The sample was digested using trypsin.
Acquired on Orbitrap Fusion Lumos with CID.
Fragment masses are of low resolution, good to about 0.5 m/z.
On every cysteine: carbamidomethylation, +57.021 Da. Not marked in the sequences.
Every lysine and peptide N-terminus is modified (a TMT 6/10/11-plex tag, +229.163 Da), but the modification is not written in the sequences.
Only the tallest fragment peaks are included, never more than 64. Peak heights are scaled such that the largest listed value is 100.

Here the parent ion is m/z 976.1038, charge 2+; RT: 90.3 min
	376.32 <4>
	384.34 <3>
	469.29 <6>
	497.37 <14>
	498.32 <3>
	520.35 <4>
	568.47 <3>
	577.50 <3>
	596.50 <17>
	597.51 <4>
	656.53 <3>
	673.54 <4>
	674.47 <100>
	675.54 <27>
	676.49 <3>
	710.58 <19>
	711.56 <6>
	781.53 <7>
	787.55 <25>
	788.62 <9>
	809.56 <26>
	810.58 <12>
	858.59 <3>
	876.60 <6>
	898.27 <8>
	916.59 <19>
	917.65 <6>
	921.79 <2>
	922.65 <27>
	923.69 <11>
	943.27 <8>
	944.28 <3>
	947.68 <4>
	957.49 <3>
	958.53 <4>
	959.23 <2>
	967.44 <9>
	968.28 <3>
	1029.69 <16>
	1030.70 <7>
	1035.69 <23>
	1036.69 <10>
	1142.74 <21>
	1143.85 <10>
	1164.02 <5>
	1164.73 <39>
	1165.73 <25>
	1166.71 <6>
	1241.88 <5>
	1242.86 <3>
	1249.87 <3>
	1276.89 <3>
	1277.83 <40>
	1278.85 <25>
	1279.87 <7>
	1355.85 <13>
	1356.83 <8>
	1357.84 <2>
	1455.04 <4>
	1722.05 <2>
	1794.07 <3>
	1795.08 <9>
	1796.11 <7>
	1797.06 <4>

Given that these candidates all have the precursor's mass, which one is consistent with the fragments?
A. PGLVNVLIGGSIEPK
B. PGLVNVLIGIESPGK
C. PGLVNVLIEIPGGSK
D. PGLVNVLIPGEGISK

C, peptide PGLVNVLIEIPGGSK. Matched b and y ions per candidate: 14 for A, 14 for B, 20 for C and 14 for D.

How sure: confident
Assignments: 376.32 y1; 520.35 y3; 577.50 y4; 674.47 y5; 787.55 y6; 916.59 y7; 1029.69 y8; 1142.74 y9; 1241.88 y10; 1355.85 y11; 1455.04 y12; 384.34 b2; 497.37 b3; 596.50 b4; 710.58 b5; 809.56 b6; 922.65 b7; 1035.69 b8; 1164.73 b9; 1277.83 b10; 656.53 y5-H2O; 469.29 a3; 568.47 a4; 781.53 a6; 1249.87 a10; 967.44 parent-H2O 2+; 498.32 b3 13C; 597.51 b4 13C; 675.54 y5 13C; 711.56 b5 13C; 788.62 y6 13C; 810.58 b6 13C; 917.65 y7 13C; 923.69 b7 13C; 1030.70 y8 13C; 1036.69 b8 13C; 1143.85 y9 13C; 1165.73 b9 13C; 1242.86 y10 13C; 1278.85 b10 13C